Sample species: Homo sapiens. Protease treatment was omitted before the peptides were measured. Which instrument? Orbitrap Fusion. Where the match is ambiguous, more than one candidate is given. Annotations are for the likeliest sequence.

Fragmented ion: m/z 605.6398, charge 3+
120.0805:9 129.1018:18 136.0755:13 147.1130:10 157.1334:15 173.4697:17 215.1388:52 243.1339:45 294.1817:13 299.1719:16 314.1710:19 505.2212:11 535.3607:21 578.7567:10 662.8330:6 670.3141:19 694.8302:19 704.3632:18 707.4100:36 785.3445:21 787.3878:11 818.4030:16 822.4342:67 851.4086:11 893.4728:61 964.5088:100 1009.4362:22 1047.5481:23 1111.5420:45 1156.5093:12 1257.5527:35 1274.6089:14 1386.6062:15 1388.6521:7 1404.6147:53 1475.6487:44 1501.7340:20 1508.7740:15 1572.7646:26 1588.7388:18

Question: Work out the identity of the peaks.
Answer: 147.1130 = y1; 535.3607 = y4; 707.4100 = y6; 822.4342 = y7; 893.4728 = y8; 964.5088 = y9; 1111.5420 = y10; 1274.6089 = y11; 1388.6521 = y12; 694.8302 = y12++; 1501.7340 = y13; 1572.7646 = y14; 243.1339 = b2; 314.1710 = b3; 704.3632 = b6; 129.1018 = y1-H2O; 1047.5481 = y10-CH4SO; 662.8330 = y12-CH4SO++; 1508.7740 = y14-CH4SO; 215.1388 = a2; 299.1719 = int AIN; 120.0805 = imm(F); 136.0755 = imm(Y)

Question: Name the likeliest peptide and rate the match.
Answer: LEAINYM[+15.9949]AADGDFKIK [99%]

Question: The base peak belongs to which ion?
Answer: m/z 964.5088, ion y9, the last 9 residues (AADGDFKIK), charge 1+.

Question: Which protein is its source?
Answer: Galectin-1 (LGALS1, P09382), residues 115 to 130.